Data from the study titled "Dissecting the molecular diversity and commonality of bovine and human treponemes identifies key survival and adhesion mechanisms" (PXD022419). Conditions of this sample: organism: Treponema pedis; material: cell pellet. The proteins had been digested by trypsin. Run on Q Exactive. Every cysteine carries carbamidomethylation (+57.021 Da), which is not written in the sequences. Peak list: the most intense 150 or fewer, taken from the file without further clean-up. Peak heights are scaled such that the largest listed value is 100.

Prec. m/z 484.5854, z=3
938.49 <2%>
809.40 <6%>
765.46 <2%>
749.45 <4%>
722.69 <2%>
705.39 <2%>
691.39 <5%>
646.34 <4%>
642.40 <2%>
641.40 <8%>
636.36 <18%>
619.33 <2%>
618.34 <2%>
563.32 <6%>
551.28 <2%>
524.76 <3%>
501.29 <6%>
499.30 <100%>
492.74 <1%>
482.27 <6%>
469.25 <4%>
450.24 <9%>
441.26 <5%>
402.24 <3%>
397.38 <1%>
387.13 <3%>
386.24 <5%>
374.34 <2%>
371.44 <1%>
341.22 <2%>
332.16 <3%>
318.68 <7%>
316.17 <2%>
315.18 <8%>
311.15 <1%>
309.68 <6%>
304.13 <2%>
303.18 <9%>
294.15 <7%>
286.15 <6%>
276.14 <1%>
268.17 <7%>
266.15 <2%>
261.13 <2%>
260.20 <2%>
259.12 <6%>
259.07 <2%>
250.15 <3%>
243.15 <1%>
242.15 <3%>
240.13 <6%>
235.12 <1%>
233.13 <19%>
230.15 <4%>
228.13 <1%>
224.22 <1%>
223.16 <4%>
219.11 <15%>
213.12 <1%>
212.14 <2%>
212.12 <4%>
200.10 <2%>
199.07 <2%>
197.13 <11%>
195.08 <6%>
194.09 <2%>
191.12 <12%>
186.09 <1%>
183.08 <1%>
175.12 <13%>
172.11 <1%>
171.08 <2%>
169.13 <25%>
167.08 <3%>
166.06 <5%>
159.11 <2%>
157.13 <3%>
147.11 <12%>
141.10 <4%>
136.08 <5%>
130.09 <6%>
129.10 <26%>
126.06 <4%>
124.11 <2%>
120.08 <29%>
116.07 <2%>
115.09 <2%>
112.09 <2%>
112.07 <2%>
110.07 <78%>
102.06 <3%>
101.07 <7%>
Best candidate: ESVAQKYEEQIK
Confidence in the match: 0.90
Competing matches: -
Elemental formula: C63H102N16O23
Monoisotopic mass: 1450.7304 Da
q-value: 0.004
Protein: Outer membrane protein (TPE_0345, S6A2N8)
Location: 83-94
Observed mass: 1450.734 Da
Residues whose order the peaks leave open: E1-S2, V3-Q5, E8-Q10
Ions assigned:
m/z 101.07: Q immonium
m/z 102.06: a1
m/z 129.10: y1-18
m/z 130.09: y1-17
m/z 136.08: Y immonium
m/z 147.11: y1
m/z 199.07: b2-18
m/z 260.20: y2
m/z 469.25: y7(2+)
m/z 524.76: y8-17(2+)
m/z 618.34: y10(2+)
m/z 646.34: y5
m/z 809.40: y6
Apparently also in the isolation window: FAIHPVAGR/2 at m/z 484.28, with y1 175.12, b2 219.11, y3 303.18, y4 402.24, y5 499.30, y6 636.36, y7 749.45